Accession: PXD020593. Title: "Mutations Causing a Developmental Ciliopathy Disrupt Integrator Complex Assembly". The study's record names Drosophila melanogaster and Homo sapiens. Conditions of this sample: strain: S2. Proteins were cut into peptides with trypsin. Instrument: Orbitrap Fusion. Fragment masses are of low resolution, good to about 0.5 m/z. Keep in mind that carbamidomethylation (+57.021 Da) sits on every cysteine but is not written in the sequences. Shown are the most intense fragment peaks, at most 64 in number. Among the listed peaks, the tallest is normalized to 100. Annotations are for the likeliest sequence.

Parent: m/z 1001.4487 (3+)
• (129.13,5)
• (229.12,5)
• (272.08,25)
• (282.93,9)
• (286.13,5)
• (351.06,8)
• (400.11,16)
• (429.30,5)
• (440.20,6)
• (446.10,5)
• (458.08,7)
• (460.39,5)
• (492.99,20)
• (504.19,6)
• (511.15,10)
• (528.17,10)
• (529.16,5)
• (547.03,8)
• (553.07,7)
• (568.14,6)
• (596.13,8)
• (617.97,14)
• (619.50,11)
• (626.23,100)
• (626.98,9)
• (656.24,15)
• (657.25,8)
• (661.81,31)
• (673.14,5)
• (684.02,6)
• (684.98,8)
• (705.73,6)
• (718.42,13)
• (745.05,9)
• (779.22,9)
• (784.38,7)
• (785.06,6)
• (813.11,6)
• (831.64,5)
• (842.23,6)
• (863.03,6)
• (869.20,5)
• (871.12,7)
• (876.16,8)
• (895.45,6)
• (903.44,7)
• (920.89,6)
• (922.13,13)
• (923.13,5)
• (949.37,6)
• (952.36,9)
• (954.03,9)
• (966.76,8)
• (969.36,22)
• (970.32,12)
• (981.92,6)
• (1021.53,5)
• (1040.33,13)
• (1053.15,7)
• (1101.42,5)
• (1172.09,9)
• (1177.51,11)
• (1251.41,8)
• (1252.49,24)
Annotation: y2 (272.08), y3 (400.11), y4 (528.17), y5 (656.24), y8 (969.36), y9 (1040.33), y12²⁺ (661.81), b6 (547.03), b13 (1251.41), y4-NH3 (511.15), y8-NH3 (952.36), b3-H2O (286.13), b5-H2O (458.08), b8-H2O (673.14), y11²⁺ or b13²⁺ (626.23), y13²⁺ or b15-H2O²⁺ (718.42), b18²⁺ or y16²⁺ (876.16), y5+i (657.25), y8+i (970.32)
Best match: TTTTAAGSDTDDNSDNIAPNAGQQQQQPR
How sure: 90%
Runners-up: -
Elemental formula: C117H188N40O53; Monoisotopic mass: 3001.3245 Da; Mass error: -0.1 ppm; Intensity explained: 48%; Backbone bonds with an ion: 9 of 28; From protein: Hat-trick, isoform D (htk, Q9VWP5); Taxon: Drosophila melanogaster; Precursor neutral mass: 3001.324 Da; Residues whose order the peaks leave open: T1-A6, G7-N13, S14-I17, A18-N20, G22-Q24, P28-R29